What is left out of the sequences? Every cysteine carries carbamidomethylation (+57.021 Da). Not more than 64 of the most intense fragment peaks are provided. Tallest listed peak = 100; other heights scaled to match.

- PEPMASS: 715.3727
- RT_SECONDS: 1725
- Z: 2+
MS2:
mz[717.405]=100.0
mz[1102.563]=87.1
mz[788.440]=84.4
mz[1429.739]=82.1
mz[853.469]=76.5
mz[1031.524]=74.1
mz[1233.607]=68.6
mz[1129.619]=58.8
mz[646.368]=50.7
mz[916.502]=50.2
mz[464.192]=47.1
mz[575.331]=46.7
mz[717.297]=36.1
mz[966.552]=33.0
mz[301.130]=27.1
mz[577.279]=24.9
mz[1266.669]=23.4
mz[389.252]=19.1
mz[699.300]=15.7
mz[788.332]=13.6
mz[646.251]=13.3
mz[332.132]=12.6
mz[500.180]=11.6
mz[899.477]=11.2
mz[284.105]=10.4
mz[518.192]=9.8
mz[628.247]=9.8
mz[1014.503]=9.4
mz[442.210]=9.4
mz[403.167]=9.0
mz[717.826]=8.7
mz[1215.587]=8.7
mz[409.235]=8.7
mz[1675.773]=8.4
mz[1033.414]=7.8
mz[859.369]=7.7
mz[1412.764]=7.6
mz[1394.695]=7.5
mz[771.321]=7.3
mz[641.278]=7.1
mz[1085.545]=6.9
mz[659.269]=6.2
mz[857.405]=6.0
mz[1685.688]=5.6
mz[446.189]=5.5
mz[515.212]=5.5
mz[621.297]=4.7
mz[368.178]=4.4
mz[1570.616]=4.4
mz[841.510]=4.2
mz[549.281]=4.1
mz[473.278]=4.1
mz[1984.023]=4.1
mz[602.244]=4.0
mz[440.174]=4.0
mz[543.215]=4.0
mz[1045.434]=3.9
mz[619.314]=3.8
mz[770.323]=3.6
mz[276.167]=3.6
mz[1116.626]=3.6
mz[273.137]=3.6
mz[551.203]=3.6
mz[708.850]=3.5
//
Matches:
  YHYLPFSLPHR (99%)
Mods: none | Molecular formula: C70H96N18O15 | Theoretical neutral mass: 1428.7303 Da | Backbone bonds with an ion: 5 of 10 | From protein: Clusterin (CLU, P10909) | Protein positions: 204-214 | Organism: Homo sapiens
Fragment assignments:
409.24 y3 +PHR
853.47 y7
966.55 y8 +L
1129.62 y9 +Y
1266.67 y10 +H
301.13 b2 +YH
464.19 b3 +Y
577.28 b4 +L
446.19 b3-H2O
619.31 b10-H2O^2+
273.14 a2
549.28 a4
1429.74 precursor

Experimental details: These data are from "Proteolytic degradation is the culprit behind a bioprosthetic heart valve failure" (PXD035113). The sample was taken from Homo sapiens. Peptides were generated by digestion with trypsin. Spectra were acquired on maXis.